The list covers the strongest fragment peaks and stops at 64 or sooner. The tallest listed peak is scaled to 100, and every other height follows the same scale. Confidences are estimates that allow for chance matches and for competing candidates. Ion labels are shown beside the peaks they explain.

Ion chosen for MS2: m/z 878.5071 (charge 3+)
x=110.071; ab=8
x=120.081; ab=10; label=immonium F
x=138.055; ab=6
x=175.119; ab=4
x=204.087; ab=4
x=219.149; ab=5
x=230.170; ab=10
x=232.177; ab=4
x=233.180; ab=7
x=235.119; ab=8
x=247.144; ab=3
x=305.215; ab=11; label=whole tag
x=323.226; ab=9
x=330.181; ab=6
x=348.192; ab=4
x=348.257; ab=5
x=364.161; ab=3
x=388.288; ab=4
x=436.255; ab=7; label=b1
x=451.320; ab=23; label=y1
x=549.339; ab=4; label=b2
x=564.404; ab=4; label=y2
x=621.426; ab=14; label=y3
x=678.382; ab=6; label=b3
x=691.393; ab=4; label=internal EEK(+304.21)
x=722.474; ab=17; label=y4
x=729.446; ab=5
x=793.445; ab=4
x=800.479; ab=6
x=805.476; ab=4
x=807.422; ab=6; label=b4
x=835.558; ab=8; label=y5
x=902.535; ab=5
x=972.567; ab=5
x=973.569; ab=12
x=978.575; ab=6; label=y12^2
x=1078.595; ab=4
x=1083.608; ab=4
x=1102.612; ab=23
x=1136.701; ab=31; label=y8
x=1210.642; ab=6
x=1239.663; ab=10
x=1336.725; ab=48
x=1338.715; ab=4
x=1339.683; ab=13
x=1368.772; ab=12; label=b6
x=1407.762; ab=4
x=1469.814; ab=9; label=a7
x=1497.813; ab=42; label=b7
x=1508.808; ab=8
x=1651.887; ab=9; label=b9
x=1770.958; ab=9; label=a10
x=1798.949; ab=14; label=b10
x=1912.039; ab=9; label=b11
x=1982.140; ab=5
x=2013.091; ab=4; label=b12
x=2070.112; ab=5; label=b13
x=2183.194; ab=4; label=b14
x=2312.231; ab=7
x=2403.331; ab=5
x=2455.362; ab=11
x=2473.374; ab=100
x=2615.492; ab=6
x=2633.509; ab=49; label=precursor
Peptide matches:
  (+304.21)-MLEEK(+304.21)EEPGFLTGLK(+304.21): 99%
Mods: a TMTpro tag on the N-terminus, a TMTpro tag on K5 and a TMTpro tag on K15
Molecular formula: C101[13C]21H200N20[15N]6O34S
Theoretical neutral mass: 2632.4968 Da
Precursor mass error: +1.0 ppm
Taxon: Rattus norvegicus
Precursor neutral mass: 2632.499 Da
Order not shown by the fragments: K5-E6, P8-G9

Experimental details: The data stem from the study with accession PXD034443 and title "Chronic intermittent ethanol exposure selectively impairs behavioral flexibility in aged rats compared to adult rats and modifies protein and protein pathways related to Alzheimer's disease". organism=Rattus norvegicus. Experimental condition: material: hippocampus; time: aged (70 weeks old at start); tmt mix: ethanol gavage and water gavage rats; fraction: 6. Proteins were subjected to digestion with trypsin. Source instrument: Q Exactive HF.